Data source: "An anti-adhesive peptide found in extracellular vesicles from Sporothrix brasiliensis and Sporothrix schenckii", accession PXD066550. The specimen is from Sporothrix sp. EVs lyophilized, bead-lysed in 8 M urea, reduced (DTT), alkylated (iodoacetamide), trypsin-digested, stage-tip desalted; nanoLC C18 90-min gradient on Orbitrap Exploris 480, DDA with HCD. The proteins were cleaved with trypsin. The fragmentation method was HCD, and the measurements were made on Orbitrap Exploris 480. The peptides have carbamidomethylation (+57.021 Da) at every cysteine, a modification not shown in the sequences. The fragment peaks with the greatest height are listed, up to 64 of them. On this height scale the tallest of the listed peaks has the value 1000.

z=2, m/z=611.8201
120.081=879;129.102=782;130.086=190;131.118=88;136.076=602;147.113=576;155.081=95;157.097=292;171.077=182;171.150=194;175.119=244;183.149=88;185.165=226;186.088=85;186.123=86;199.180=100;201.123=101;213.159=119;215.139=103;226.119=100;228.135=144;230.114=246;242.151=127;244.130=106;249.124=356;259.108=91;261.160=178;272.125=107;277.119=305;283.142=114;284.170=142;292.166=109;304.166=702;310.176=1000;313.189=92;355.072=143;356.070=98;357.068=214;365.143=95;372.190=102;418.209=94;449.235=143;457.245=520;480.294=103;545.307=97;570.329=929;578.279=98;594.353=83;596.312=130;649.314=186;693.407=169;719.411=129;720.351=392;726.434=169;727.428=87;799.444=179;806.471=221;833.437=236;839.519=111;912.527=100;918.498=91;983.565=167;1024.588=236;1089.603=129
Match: EFLLAAETGSGK
Confidence: 99%
PTMs: none | Molecular formula: C54H87N13O19 | Mass error: +1.2 ppm | Cleavages seen: 7 of 11 | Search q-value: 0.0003 | Observed mass: 1221.626 Da | Order not shown by the fragments: E1-F2, T8-G11
Annotation: 120.081: imm F, 129.102: y1-H2O, 130.086: y1-NH3, 147.113: y1, 186.123: y2-H2O, 249.124: a2, 259.108: b2-H2O, 272.125: int AAE, 277.119: b2, 372.190: b3-H2O, 449.235: y5, 578.279: y6, 649.314: y7, 720.351: y8, 833.437: y9